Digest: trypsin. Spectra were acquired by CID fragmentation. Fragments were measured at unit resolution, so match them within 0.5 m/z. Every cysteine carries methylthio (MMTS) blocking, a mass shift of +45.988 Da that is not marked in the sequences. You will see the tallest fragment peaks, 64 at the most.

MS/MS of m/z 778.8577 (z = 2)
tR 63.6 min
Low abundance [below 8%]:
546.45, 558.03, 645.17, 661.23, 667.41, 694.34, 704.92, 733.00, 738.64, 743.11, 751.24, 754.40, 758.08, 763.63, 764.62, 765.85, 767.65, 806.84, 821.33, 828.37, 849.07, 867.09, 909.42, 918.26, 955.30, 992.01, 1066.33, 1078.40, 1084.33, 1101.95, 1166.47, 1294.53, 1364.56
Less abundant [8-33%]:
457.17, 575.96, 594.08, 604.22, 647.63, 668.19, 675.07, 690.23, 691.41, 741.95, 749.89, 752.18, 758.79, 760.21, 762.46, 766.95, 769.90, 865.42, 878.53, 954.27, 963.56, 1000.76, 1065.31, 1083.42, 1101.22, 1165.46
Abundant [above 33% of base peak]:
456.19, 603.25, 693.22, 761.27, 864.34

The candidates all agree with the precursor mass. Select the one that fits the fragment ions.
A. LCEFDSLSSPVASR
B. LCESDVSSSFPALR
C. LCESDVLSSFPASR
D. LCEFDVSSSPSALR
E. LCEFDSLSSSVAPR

B = LCESDVSSSFPALR. Number of matched b and y ions: 3 for A, 14 for B, 10 for C, 3 for D and 3 for E.

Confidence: 99%
Annotated peaks: 456.19 y4+, 603.25 y5+, 690.23 y6+, 864.34 y8+, 963.56 y9+, 1078.40 y10+, 1165.46 y11+, 1294.53 y12+, 647.63 y12++, 594.08 b5+, 693.22 b6+, 867.09 b8+, 954.27 b9+, 1101.22 b10+, 760.21 y7-NH3+, 575.96 b5-H2O+, 675.07 b6-H2O+, 1364.56 b13-H2O+, 752.18 a7+, 769.90 p-H2O++, 457.17 y4+ isotope, 604.22 y5+ isotope, 691.41 y6+ isotope, 694.34 b6+ isotope, 865.42 y8+ isotope, 955.30 b9+ isotope, 1166.47 y11+ isotope